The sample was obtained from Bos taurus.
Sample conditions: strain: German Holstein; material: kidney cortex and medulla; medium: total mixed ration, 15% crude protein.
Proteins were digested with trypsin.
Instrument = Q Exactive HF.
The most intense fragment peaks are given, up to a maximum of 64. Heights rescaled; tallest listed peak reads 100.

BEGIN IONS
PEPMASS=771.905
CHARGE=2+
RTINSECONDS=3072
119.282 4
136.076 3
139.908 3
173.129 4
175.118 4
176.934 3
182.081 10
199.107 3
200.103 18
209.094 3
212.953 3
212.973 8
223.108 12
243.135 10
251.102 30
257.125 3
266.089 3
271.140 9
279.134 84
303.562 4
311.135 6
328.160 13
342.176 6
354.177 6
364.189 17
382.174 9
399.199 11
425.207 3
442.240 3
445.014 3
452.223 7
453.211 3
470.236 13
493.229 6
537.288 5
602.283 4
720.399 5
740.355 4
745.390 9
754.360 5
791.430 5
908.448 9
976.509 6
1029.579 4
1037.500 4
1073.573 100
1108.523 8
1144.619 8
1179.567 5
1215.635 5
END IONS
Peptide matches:
- AQQAAPGGAAPTIFSR [99%]
Mods: none
Calculated mass: 1541.7950 Da
Bond coverage: 8 of 15
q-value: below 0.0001
Organism: Bos taurus
Assigned peaks: 1073.573: y11, 200.103: b2, 470.236: b5, 328.160: b3, 399.199: b4, 271.140: internal QAA, 382.174: b4-NH3, 1144.619: y12, 452.223: b5-H2O, 311.135: b3-NH3, 354.177: internal PGGAA, 976.509: y10, 720.399: y6, 791.430: y7, 1215.635: y13, 537.288: y11++, 175.118: y1, 442.240: a5, 453.211: b5-NH3, 257.125: internal QQ, 199.107: internal PT